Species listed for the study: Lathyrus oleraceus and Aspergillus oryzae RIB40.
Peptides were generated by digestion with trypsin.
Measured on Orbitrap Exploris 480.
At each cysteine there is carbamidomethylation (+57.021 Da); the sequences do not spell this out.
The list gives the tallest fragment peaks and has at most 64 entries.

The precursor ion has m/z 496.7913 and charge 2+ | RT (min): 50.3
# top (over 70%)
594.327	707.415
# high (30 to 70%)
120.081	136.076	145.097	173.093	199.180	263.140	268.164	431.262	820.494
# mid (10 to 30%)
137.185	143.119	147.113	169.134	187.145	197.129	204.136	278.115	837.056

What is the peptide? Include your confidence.
ATLLYGGLGK (prob. 99%)

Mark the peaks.
594.327: y6; 707.415: y7; 268.164: b3-H2O; 173.093: b2; 136.076: imm(Y); 431.262: y5; 820.494: y8; 145.097: a2; 147.113: y1; 204.136: y2; 278.115: internal YGG

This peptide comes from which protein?
aldehyde dehydrogenase (NAD(+)) (AO090103000021, Q2TZ15, Aspergillus oryzae), residues 352 to 361.

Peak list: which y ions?
y1, y2, y5, y6, y7 and y8.

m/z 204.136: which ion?
Peak at m/z 204.136, assigned y2: the last 2 residues (GK), charge 1+.